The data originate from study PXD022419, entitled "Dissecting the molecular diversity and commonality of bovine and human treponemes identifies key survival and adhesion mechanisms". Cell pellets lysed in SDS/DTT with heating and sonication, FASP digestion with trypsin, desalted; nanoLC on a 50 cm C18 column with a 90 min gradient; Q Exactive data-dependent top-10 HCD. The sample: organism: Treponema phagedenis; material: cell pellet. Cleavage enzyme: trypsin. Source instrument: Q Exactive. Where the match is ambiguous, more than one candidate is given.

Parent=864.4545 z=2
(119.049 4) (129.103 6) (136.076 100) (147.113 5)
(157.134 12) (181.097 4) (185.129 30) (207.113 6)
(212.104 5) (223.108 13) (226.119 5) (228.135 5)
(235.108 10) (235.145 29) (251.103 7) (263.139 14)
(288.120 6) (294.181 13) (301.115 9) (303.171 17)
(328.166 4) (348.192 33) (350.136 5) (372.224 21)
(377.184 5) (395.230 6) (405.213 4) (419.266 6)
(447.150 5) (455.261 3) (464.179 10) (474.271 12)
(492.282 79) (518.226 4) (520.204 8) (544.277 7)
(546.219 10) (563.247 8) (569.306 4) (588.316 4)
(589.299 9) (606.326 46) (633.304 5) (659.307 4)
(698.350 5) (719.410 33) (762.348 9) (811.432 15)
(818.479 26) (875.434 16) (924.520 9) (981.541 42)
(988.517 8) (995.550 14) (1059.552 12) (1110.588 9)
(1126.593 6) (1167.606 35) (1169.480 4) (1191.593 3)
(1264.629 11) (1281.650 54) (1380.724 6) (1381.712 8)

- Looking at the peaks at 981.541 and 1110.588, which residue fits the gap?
  The gap amounts to 129.047; the matching residue is glutamate (E) at residue mass 129.043.

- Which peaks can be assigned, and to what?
  147.113 -> y1 | 294.181 -> y2 | 395.230 -> y3 | 492.282 -> y4 | 606.326 -> y5 | 719.410 -> y6 | 818.479 -> y7 | 981.541 -> y8 | 1110.588 -> y9 | 1167.606 -> y10 | 1281.650 -> y11 | 1380.724 -> y12 | 185.129 -> b2 | 348.192 -> b3 | 129.103 -> y1-H2O | 474.271 -> y4-H2O | 588.316 -> y5-H2O | 589.299 -> y5-NH3 | 1264.629 -> y11-NH3 | 544.277 -> b5-NH3 | 157.134 -> a2 | 207.113 -> AY-CO internal | 212.104 -> NP internal | 228.135 -> IN internal | 235.108 -> AY internal | 235.145 -> YV-CO internal | 263.139 -> YV internal | 301.115 -> NGE internal | 350.136 -> GEY internal | 377.184 -> YVN internal | 464.179 -> NGEY internal | 136.076 -> imm. Y

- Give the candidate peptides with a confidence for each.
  {"IAYVNGEYVINPTFK": 0.99}
Another precursor seems to contribute: SYTDAMAILENM(ox)PQK, 2+, precursor 864.41. Ions: 251.103 -> b2 | 372.224 -> y3 | 633.304 -> y5 | 762.348 -> y6 | 875.434 -> y7 | 988.517 -> y8 | 1059.552 -> y9